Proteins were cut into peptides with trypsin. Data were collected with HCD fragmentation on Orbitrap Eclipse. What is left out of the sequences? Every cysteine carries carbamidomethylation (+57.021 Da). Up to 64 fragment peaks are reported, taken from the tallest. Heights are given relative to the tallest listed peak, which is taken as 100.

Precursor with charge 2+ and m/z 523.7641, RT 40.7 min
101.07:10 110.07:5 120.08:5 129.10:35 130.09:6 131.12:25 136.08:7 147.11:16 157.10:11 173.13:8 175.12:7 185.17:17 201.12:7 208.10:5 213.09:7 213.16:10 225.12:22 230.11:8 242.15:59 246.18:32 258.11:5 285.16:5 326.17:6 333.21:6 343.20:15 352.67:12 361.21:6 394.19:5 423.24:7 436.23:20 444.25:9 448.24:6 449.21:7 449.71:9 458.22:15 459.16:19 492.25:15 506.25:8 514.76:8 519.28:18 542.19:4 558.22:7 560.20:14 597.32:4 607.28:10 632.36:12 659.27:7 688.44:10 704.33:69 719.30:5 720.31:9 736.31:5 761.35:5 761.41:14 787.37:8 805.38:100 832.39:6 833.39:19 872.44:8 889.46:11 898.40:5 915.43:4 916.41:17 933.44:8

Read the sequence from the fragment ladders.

Precursor m/z 523.7641 at 2+ works out to 1045.514 Da neutral mass.

Start at 19.018 (water plus a proton) and follow the y series from the C-terminus:
y1 147.11: +128.09 = K
y2 246.18: +99.07 = V
y3 361.21: +115.03 = D
y4 492.25: +131.04 = M
y5 607.28: +115.03 = D
y6 704.33: +97.05 = P
y7 805.38: +101.05 = T
y8 933.44: +128.06 = Q
How far from the last y ion to MH+? 113.08 = L/I

Beginning at a proton (1.007), read the b ions from the N-terminus:
b2 242.15: +241.14 = possibly L/I + Q (order not shown)
b3 343.20: +101.05 = T

Sequence matched: IQTPDMDVK (theoretical mass 1045.511 Da). These steps cannot tell L from I.

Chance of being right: 99%
Fragment matches: 101.07 [Imm-Q], 129.10 [y1-H2O], 130.09 [y1-NH3], 147.11 [y1], 213.09 [internal PD], 225.12 [b2-NH3], 230.11 [internal QT], 242.15 [b2], 246.18 [y2], 326.17 [b3-NH3], 343.20 [b3], 352.67 [y6 2+], 361.21 [y3], 394.19 [y7-H2O 2+], 458.22 [y8-H2O 2+], 459.16 [internal PDMD], 492.25 [y4], 514.76 [parent-H2O 2+], 558.22 [internal PDMDV], 607.28 [y5], 704.33 [y6], 787.37 [y7-H2O], 805.38 [y7], 915.43 [y8-H2O], 916.41 [y8-NH3], 933.44 [y8]
Apparently also in the isolation window: GVQEIADSVK, 2+, precursor 523.28. Ions: 157.10 [b2], 285.16 [b3], 333.21 [y3], 448.24 [y4], 519.28 [y5], 632.36 [y6], 761.41 [y7], 889.46 [y8]